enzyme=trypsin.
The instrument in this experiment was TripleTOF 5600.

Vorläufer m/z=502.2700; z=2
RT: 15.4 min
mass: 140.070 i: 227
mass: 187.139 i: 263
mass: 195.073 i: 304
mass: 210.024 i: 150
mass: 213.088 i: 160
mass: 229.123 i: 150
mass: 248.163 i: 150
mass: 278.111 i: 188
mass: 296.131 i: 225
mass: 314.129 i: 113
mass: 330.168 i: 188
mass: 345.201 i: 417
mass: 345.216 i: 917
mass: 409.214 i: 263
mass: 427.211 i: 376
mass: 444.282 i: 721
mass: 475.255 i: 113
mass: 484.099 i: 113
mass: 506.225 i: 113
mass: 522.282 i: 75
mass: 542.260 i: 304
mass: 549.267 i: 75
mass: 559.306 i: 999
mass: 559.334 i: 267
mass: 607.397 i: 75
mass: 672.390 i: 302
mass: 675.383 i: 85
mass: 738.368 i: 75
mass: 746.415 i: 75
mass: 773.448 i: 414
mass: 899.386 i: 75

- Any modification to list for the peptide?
  No modification to report.

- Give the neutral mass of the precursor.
  1002.525 Da, i.e. (m/z − 1.00728) × 2.

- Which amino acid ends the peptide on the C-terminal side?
  Lysine (K).

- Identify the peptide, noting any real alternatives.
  {"ETTLDVPTK": "very high"}

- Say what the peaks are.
  y2 248.163, y3 345.216, y4 444.282, y5 559.306, y6 672.390, y7 773.448, b2-H2O 213.088, b3-H2O 314.129, b4-H2O 427.211, b7-H2O 738.368, internal-TLD 330.168

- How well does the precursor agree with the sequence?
  m/z (calc) = 502.2689; error = +2.1 ppm.

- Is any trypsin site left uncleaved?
  Missed sites: 0.

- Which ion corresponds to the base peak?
  m/z 559.306 is labelled y5, which refers to the last 5 residues (DVPTK), charge 1+.